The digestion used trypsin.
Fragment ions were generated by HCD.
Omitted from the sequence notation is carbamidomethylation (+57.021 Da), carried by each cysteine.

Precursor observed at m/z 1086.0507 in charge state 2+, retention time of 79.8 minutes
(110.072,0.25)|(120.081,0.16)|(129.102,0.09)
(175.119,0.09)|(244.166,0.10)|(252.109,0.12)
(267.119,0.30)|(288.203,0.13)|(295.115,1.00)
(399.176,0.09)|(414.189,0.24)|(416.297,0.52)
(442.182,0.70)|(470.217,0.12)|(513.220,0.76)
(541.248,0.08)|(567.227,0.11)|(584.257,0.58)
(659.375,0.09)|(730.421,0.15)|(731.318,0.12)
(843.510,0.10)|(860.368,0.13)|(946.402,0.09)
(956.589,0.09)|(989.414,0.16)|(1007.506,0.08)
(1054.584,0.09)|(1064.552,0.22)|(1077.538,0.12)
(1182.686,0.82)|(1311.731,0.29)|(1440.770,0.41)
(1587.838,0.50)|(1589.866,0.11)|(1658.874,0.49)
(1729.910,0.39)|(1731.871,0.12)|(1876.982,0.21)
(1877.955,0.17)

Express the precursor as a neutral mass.
The m/z less the proton mass (1.00728), all multiplied by 2, is 2170.087 Da.

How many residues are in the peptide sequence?
Number of residues: 19.

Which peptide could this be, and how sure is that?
{"[Carbamyl]-GGHFAAFEEPELLAQDIRK": "99%"}

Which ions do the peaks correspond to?
110.072 Imm-H, 120.081 Imm-F, 129.102 y1-H2O, 267.119 a3, 295.115 b3, 414.189 a4, 416.297 y3, 442.182 b4, 513.220 b5, 584.257 b6, 730.421 y6, 731.318 b7, 843.510 y7, 860.368 b8, 956.589 y8, 989.414 b9, 1077.538 parent-NH3^2, 1182.686 y10, 1311.731 y11, 1440.770 y12, 1587.838 y13, 1658.874 y14, 1729.910 y15, 1876.982 y16

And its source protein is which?
Epoxide hydrolase 1 (EPHX1, P07099), residues 429 to 447.